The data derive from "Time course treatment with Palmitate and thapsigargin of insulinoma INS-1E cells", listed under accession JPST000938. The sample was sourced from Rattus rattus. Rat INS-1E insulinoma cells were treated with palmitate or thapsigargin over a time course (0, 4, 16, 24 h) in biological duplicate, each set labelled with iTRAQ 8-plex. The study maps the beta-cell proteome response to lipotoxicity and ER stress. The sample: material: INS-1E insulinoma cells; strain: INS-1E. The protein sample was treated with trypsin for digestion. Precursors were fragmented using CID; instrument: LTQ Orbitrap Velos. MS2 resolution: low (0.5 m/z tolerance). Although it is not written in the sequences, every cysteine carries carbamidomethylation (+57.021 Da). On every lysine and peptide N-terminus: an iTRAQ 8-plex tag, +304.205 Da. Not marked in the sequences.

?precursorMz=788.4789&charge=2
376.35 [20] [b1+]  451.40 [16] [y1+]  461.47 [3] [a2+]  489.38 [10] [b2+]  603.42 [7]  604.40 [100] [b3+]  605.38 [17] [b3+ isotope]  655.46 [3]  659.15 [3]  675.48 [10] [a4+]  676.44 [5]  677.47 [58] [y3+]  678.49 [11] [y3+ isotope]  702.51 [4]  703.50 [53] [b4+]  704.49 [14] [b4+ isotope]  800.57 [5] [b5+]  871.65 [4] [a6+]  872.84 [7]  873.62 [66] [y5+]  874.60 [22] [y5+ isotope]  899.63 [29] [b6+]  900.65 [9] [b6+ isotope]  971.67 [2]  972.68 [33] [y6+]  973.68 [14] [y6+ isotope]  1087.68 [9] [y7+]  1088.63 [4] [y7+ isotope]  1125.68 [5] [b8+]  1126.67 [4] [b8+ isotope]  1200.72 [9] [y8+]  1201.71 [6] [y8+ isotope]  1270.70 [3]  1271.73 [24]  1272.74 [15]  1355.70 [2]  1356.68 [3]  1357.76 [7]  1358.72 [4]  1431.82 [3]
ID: ALDVPVPEK 99%
Theoretical neutral mass: 1574.9493 Da
Error: -3.8 ppm
Explained intensity: 85%
Protein: Fibronectin type III and SPRY domain containing 1-like (Fsd1l, A0A0G2JZ60)
Observed mass: 1574.943 Da
Order not fixed by the main ion series: P7-E8